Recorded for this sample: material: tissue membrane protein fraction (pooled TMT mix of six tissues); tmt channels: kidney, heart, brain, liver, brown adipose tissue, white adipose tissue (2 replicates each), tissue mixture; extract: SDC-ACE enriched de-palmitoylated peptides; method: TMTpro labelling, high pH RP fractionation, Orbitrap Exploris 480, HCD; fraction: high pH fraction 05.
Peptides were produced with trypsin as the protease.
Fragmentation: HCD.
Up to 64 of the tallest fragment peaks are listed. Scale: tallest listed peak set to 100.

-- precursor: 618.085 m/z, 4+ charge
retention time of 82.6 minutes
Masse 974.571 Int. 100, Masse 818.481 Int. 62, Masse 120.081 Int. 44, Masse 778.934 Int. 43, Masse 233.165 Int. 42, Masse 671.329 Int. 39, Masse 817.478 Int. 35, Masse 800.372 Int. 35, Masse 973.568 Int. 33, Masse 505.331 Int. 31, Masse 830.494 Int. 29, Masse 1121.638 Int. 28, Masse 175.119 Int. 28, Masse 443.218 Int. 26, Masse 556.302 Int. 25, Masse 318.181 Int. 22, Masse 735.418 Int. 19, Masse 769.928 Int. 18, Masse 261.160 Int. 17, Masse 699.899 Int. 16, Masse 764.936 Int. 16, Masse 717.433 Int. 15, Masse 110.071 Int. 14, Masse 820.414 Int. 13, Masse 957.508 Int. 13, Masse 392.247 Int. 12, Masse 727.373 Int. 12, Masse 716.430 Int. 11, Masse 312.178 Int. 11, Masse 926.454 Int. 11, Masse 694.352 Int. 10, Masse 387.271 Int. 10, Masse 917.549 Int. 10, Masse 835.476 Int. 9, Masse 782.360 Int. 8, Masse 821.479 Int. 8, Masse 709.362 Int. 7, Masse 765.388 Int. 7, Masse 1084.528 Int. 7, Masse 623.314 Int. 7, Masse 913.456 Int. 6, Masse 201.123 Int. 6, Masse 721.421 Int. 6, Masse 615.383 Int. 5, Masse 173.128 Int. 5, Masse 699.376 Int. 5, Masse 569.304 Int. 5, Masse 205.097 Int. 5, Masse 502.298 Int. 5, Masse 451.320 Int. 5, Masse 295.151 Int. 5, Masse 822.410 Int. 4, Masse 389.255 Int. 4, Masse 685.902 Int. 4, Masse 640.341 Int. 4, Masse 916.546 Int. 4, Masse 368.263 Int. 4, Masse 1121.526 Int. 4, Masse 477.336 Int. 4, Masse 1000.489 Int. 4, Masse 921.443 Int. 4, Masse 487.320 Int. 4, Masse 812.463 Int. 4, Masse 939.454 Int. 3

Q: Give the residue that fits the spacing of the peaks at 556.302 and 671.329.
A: Here the gap is 115.027, a match for aspartate (D) with its residue mass of 115.027.

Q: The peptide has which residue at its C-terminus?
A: Arginine, R.

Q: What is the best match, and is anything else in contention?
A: (tmtpro)-SLLPDVRPSEASLEDIMHR
Probability: 0.99

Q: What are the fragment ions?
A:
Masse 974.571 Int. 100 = unknown, Masse 818.481 Int. 62 = unknown, Masse 120.081 Int. 44 = unknown, Masse 778.934 Int. 43 = b12^2, Masse 233.165 Int. 42 = unknown, Masse 671.329 Int. 39 = y5, Masse 817.478 Int. 35 = unknown, Masse 800.372 Int. 35 = y6, Masse 973.568 Int. 33 = unknown, Masse 505.331 Int. 31 = b2, Masse 830.494 Int. 29 = b5, Masse 1121.638 Int. 28 = unknown, Masse 175.119 Int. 28 = y1, Masse 443.218 Int. 26 = y3, Masse 556.302 Int. 25 = y4, Masse 318.181 Int. 22 = unknown, Masse 735.418 Int. 19 = b11^2, Masse 769.928 Int. 18 = b12-H2O^2, Masse 261.160 Int. 17 = unknown, Masse 699.899 Int. 16 = b10^2, Masse 764.936 Int. 16 = unknown, Masse 717.433 Int. 15 = unknown, Masse 110.071 Int. 14 = imm H, Masse 820.414 Int. 13 = y14^2, Masse 957.508 Int. 13 = b15^2, Masse 392.247 Int. 12 = b1, Masse 727.373 Int. 12 = unknown, Masse 716.430 Int. 11 = unknown, Masse 312.178 Int. 11 = y2, Masse 926.454 Int. 11 = y16^2, Masse 694.352 Int. 10 = unknown, Masse 387.271 Int. 10 = unknown, Masse 917.549 Int. 10 = unknown, Masse 835.476 Int. 9 = b13^2, Masse 782.360 Int. 8 = y6-H2O, Masse 821.479 Int. 8 = unknown, Masse 709.362 Int. 7 = unknown, Masse 765.388 Int. 7 = unknown, Masse 1084.528 Int. 7 = unknown, Masse 623.314 Int. 7 = unknown, Masse 913.456 Int. 6 = y7, Masse 201.123 Int. 6 = internal SL, Masse 721.421 Int. 6 = unknown, Masse 615.383 Int. 5 = unknown, Masse 173.128 Int. 5 = internal SL-CO, Masse 699.376 Int. 5 = unknown, Masse 569.304 Int. 5 = unknown, Masse 205.097 Int. 5 = unknown, Masse 502.298 Int. 5 = unknown, Masse 451.320 Int. 5 = unknown, Masse 295.151 Int. 5 = y2-NH3, Masse 822.410 Int. 4 = unknown, Masse 389.255 Int. 4 = unknown, Masse 685.902 Int. 4 = unknown, Masse 640.341 Int. 4 = unknown, Masse 916.546 Int. 4 = unknown, Masse 368.263 Int. 4 = unknown, Masse 1121.526 Int. 4 = unknown, Masse 477.336 Int. 4 = a2, Masse 1000.489 Int. 4 = y8, Masse 921.443 Int. 4 = unknown, Masse 487.320 Int. 4 = b2-H2O, Masse 812.463 Int. 4 = unknown, Masse 939.454 Int. 3 = unknown

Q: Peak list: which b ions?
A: b1, b2, b5, b10, b11, b12, b13 and b15.